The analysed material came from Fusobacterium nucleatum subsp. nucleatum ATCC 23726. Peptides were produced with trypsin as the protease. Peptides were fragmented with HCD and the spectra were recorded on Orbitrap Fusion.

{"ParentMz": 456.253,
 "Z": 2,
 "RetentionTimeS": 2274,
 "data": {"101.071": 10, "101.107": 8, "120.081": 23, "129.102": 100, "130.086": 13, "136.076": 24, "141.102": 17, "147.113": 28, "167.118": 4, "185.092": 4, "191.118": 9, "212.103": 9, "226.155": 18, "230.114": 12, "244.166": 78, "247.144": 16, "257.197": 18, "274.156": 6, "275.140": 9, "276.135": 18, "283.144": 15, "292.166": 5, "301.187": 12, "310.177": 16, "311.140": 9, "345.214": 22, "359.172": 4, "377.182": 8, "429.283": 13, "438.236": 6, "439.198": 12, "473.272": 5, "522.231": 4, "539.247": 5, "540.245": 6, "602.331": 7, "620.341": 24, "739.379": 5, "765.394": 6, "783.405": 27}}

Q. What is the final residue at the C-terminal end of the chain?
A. K = lysine.

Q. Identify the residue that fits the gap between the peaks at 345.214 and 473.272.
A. The gap comes to 128.058. The residue that fits is glutamine (Q), residue mass 128.059.

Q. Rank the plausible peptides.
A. KYFQTPK, 0.99

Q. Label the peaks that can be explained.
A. 101.07 (Imm-Q), 101.11 (a1), 120.08 (Imm-F), 129.10 (y1-H2O), 130.09 (y1-NH3), 136.08 (Imm-Y), 147.11 (y1), 212.10 (internal QT-H2O), 226.16 (y2-H2O), 230.11 (internal QT), 244.17 (y2), 274.16 (b2-H2O), 275.14 (b2-NH3), 276.14 (internal FQ), 283.14 (internal YF-CO), 292.17 (b2), 311.14 (internal YF), 345.21 (y3), 359.17 (internal FQT-H2O), 377.18 (internal FQT), 439.20 (internal YFQ), 473.27 (y4), 540.25 (internal YFQT), 602.33 (y5-H2O), 620.34 (y5), 765.39 (b6), 783.41 (y6)

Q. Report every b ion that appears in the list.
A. b2 and b6.

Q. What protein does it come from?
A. ABC transporter, ATP-binding protein (oppF4, D5RBU9), residues 13 to 19.